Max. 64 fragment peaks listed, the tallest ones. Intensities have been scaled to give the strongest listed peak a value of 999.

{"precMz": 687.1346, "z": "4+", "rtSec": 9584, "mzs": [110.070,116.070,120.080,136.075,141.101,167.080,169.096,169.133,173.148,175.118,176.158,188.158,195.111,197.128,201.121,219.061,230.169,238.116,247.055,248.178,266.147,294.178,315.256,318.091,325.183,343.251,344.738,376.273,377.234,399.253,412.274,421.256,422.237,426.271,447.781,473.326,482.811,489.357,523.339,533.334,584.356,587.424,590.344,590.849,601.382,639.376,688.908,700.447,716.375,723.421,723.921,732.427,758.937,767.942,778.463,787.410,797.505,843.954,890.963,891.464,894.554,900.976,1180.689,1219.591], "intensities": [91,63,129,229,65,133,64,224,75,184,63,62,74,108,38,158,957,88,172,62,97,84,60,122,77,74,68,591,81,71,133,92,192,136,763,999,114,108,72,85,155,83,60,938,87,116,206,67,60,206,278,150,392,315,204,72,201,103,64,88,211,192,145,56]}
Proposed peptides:
#1 [+229.1629]-K[+229.1629]TYITDPVSAPC[+45.9877]APPVQPK[+229.1629] | near certain, 99%
Modified residues: a TMT 6/10/11-plex tag on the N-terminus, a TMT 6/10/11-plex tag on K1, methylthio (MMTS) blocking on C12 and a TMT 6/10/11-plex tag on K19; Calculated mass: 2744.5214 Da; Bond coverage: 17 of 18; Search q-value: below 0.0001; Protein: Lipoma-preferred partner homolog (Lpp, Q5XI07); Protein positions: 350-368; Measured neutral mass: 2744.509 Da; Stretches of unproven order: P11-C12
Annotated peaks: y2 at 473.326, whole tag at 230.169, b6++ at 590.849, y6++ at 447.781, y1 at 376.273, b10-H2O++ at 758.937, b10++ at 767.942, b9-H2O++ iso1 at 723.921, Y immonium at 136.075, int(PV-CO) at 169.133, y6 at 894.554, b8++ at 688.908, b9-H2O++ at 723.421, y5 at 797.505, int(PPVQ) at 422.237, int(PC[+45.9877]) at 247.055, int(PC[+45.9877]-CO) at 219.061, y3-NH3 at 584.356, b9++ at 732.427, b6 at 1180.689, b3++ at 426.271, int(APC[+45.9877]) at 318.091, b7++ at 639.376, b4++ at 482.811, int(PV) at 197.128, int(APP) at 266.147, b12++ iso1 at 891.464, y3 at 601.382, b5++ at 533.334, int(PPV) at 294.178, b1 at 587.424, int(PVQ) at 325.183, int(PP) at 195.111, y5++ at 399.253, b2++ at 344.738, y4 at 700.447, int(AP-CO) at 141.101, b12++ at 890.963, int(AP) at 169.096

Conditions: Species listed for the study: Mus musculus and Rattus norvegicus. Peptides were generated by digestion with trypsin. The data come from Q Exactive HF.